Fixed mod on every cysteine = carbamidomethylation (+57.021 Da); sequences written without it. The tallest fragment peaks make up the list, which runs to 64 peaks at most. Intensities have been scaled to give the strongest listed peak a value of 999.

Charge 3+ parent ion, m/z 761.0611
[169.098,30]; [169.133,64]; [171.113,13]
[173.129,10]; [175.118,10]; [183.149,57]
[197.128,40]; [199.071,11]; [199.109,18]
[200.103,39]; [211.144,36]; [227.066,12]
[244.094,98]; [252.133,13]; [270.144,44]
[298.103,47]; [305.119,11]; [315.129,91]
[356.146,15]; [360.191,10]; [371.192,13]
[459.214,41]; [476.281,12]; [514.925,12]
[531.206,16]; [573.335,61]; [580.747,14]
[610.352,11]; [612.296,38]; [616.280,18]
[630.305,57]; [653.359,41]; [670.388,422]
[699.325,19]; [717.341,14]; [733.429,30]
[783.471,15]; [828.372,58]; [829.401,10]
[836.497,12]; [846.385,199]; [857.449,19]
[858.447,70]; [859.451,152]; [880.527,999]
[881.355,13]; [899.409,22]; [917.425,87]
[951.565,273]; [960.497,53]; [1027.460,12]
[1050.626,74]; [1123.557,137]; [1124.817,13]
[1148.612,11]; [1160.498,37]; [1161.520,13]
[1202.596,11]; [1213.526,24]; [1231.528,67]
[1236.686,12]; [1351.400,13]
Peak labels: 169.098 [int PA], 171.113 [a2], 175.118 [y1], 183.149 [int PL-CO], 199.109 [b2], 200.103 [int AQ], 211.144 [int PL], 244.094 [int QD], 252.133 [b3-H2O], 270.144 [b3], 315.129 [int AQD], 371.192 [b4], 476.281 [y4], 573.335 [y5], 612.296 [b7-H2O], 630.305 [b7], 653.359 [y6-NH3], 670.388 [y6], 699.325 [b8-H2O], 717.341 [b8], 783.471 [y7], 828.372 [b9-H2O], 846.385 [b9], 880.527 [y8], 899.409 [b10-H2O], 917.425 [b10], 951.565 [y9], 1027.460 [b11-H2O], 1050.626 [y10], 1160.498 [b12], 1213.526 [b13-H2O], 1231.528 [b13], 1236.686 [y12]
First choice: TPATSTASEAQDAVAPLPPTTVR (secure, 98%)
Modified residues: none
Elemental formula: C97H161N27O36
Theoretical neutral mass: 2280.1598 Da
Error: +0.8 ppm

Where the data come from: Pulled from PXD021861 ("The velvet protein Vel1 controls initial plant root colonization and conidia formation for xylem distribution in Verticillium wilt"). Sampled organism(s): Verticillium dahliae JR2. Conditions of this sample: strain: JR2; material: mycelium; medium: potato dextrose medium; time: 72 h growth; extract: GFP-Trap affinity pull-down. Proteins were digested with trypsin. Instrument: Q Exactive HF. Peaks come from MaxQuant's processed lists, in which most multiply charged fragments are given as 1+.